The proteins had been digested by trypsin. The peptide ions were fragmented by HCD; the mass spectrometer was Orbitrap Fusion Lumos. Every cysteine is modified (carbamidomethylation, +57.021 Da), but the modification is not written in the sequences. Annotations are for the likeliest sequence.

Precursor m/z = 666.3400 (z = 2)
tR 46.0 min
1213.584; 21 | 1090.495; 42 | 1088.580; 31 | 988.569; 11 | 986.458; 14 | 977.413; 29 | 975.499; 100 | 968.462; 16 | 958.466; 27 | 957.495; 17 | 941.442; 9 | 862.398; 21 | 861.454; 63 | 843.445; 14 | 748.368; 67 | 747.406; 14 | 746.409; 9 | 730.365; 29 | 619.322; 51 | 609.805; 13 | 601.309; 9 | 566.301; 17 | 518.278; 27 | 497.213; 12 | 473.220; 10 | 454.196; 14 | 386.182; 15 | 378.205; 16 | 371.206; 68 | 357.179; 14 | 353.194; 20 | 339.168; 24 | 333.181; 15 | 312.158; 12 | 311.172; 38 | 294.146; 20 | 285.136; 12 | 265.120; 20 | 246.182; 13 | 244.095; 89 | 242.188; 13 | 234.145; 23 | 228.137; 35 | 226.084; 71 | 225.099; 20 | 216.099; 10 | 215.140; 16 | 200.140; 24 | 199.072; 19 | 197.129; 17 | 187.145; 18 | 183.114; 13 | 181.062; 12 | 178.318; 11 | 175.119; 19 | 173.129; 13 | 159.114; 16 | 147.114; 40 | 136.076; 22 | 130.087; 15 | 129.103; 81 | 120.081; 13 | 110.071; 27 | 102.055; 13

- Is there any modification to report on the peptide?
  The answer is no.

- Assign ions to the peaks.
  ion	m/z
a1	102.055
H immonium	110.071
F immonium	120.081
y1-H2O	129.103
y1-NH3	130.087
y1	147.114
NI-CO internal	200.140
a2	216.099
HS internal	225.099
b2-H2O	226.084
NI internal	228.137
y2	234.145
b2	244.095
FH internal	285.136
b3-H2O	339.168
y3-H2O	353.194
b3	357.179
y3	371.206
TFH internal	386.182
b4-NH3	454.196
TFHS internal	473.220
y4	518.278
b5-H2O	566.301
y5-H2O	601.309
y5	619.322
y6-H2O	730.365
y6	748.368
y7-H2O	843.445
y7	861.454
y8-H2O	957.495
y8-NH3	958.466
y8	975.499
y9	1088.580

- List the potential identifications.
  ENINLETFHSK
Certainty: high, 99%
Other possibilities: -

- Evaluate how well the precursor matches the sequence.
  The theoretical m/z is 666.3331, which gives an error of +10.3 ppm.

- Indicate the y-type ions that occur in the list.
  y1, y2, y3, y4, y5, y6, y7, y8 and y9.